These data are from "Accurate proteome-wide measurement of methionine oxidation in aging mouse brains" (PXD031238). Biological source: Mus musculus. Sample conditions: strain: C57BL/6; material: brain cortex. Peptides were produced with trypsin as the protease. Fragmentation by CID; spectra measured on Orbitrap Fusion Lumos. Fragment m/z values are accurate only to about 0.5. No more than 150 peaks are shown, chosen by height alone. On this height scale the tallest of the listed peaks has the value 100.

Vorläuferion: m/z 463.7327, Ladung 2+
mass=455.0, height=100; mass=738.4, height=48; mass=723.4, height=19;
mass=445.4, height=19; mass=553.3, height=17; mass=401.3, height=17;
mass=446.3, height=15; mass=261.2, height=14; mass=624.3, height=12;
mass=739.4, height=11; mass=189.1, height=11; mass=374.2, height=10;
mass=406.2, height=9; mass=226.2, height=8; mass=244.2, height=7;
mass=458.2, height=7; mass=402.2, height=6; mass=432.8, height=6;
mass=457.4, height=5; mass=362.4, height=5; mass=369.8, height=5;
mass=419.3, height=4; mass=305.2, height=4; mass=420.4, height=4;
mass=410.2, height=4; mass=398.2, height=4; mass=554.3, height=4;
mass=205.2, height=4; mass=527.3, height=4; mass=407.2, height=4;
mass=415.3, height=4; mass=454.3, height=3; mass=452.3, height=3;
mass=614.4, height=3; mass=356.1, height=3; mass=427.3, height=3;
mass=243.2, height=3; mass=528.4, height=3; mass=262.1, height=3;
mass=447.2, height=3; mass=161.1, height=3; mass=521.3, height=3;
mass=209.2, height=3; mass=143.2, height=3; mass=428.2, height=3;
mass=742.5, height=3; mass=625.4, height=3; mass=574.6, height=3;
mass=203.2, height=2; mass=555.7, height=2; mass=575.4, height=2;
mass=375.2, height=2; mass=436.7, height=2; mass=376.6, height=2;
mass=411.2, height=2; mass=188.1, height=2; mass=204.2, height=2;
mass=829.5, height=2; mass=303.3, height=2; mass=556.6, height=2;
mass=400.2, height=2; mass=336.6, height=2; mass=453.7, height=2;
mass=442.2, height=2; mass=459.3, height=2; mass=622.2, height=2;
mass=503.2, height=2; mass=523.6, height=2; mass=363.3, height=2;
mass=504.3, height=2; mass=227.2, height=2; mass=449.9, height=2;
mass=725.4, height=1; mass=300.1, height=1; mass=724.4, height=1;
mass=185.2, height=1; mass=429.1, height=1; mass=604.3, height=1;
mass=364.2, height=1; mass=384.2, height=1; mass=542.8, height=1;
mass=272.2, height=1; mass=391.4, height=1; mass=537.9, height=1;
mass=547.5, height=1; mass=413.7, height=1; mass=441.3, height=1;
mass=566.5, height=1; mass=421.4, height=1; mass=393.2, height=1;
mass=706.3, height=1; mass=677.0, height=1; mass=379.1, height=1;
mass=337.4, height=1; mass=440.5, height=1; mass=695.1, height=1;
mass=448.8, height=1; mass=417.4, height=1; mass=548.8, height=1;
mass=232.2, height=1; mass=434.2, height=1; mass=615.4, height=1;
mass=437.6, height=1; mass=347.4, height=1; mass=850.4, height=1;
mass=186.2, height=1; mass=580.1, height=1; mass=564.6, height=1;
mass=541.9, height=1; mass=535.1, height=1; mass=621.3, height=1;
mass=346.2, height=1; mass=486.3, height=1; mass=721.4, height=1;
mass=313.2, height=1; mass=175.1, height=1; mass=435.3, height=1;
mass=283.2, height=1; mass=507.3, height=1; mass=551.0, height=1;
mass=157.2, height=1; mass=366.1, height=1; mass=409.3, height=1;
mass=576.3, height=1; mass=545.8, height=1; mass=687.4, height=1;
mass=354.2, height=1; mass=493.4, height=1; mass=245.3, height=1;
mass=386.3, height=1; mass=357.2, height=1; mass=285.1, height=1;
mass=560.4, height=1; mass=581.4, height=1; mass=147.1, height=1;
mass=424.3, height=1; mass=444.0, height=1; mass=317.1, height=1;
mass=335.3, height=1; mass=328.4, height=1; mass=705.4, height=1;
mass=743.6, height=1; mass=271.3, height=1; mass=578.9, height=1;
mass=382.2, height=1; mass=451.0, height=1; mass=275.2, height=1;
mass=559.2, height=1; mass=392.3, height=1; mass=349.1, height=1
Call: STNAFTTGK (confidence 99%)
Modifications: none
Chemical formula: C39H63N11O15
Monoisotopic mass: 925.4505 Da
Error: +0.4 ppm
Explained intensity: 46%
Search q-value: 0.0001
Source protein: Gamma-aminobutyric acid receptor subunit alpha-5 (Gabra5, Q8BHJ7)
Location: 374-382
Protein's organism: Mus musculus
Residues whose order the peaks leave open: S1-T2, G8-K9
Matched peaks:
- 161.1: a2
- 189.1: b2
- 305.2: y3
- 356.1: b4-H2O
- 374.2: b4
- 375.2: b4 M+1
- 406.2: y4
- 455.0: p-H2O++
- 521.3: b5
- 553.3: y5
- 554.3: y5 M+1
- 624.3: y6
- 625.4: y6 M+1
- 723.4: b7
- 724.4: b7 M+1
- 738.4: y7
- 739.4: y7 M+1